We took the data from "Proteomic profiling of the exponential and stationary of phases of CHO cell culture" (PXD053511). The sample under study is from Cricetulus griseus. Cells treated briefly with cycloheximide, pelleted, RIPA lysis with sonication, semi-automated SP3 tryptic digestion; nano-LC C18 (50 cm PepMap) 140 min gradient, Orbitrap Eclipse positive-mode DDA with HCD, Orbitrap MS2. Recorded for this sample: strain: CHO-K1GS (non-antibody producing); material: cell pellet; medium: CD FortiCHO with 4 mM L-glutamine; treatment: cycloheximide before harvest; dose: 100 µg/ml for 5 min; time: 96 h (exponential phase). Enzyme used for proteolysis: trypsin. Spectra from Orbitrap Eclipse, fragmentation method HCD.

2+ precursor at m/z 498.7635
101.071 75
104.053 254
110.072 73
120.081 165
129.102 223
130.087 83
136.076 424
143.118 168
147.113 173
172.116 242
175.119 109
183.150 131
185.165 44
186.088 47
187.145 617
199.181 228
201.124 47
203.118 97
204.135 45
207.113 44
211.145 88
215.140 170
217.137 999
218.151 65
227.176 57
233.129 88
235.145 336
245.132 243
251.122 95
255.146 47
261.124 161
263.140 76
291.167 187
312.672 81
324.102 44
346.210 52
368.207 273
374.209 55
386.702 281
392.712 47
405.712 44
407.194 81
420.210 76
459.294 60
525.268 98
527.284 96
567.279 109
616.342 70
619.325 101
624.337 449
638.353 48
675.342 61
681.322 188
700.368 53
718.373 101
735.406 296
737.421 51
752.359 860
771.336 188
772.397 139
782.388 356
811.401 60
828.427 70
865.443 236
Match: TLYC[Carbamidomethyl]LAQK
Chance of being right: 98%
Modifications: carbamidomethylation on C4
Precursor mass error: +1.4 ppm
Intensity explained: 22%
Bond coverage: 5 of 7
Species: Cricetulus griseus
Residues the ladder does not order: T1-L2, A6-Q7
Ion assignments:
101.071 75 imm(Q)
104.053 254 ?
110.072 73 ?
120.081 165 ?
129.102 223 y1-H2O
130.087 83 y1-NH3
136.076 424 imm(Y)
143.118 168 ?
147.113 173 y1
172.116 242 ?
175.119 109 ?
183.150 131 ?
185.165 44 ?
186.088 47 ?
187.145 617 a2
199.181 228 ?
201.124 47 ?
203.118 97 ?
204.135 45 ?
207.113 44 ?
211.145 88 ?
215.140 170 b2
217.137 999 ?
218.151 65 ?
227.176 57 ?
233.129 88 ?
235.145 336 ?
245.132 243 ?
251.122 95 ?
255.146 47 ?
261.124 161 ?
263.140 76 ?
291.167 187 ?
312.672 81 ?
324.102 44 ?
346.210 52 y3
368.207 273 ?
374.209 55 ?
386.702 281 ?
392.712 47 ?
405.712 44 ?
407.194 81 ?
420.210 76 ?
459.294 60 y4
525.268 98 ?
527.284 96 ?
567.279 109 ?
616.342 70 ?
619.325 101 y5
624.337 449 ?
638.353 48 ?
675.342 61 ?
681.322 188 ?
700.368 53 ?
718.373 101 ?
735.406 296 ?
737.421 51 ?
752.359 860 ?
771.336 188 ?
772.397 139 ?
782.388 356 y6
811.401 60 ?
828.427 70 ?
865.443 236 ?